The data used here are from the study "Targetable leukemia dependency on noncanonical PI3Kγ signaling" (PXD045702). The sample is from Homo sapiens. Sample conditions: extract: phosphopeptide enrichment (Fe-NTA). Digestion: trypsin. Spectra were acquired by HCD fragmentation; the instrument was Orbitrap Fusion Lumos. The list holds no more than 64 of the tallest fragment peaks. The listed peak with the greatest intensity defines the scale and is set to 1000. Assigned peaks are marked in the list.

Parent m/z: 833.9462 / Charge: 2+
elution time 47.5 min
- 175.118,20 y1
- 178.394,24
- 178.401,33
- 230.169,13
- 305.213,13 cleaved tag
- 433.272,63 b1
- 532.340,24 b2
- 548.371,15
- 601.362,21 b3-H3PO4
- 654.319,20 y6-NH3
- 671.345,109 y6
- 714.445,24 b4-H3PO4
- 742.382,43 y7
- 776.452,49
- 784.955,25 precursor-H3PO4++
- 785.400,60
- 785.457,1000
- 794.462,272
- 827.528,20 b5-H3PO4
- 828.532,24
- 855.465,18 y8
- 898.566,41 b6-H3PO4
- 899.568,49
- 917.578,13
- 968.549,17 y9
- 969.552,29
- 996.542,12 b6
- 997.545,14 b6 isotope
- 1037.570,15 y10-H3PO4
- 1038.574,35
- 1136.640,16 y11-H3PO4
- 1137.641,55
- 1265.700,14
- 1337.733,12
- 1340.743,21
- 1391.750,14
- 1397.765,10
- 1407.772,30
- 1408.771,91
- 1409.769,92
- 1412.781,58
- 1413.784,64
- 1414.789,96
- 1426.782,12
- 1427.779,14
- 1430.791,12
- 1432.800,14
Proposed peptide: [TMTpro]-QVS[Phospho]LIAPPQSSR
Reliability: 99%
PTMs: a TMTpro tag on the N-terminus and phosphorylation on S3; Chemical formula: C63[13C]7H121N18[15N]2O24P; Calculated mass: 1665.8776 Da; Intensity explained: 19%; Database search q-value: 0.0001; Order taken from the database: P7-S11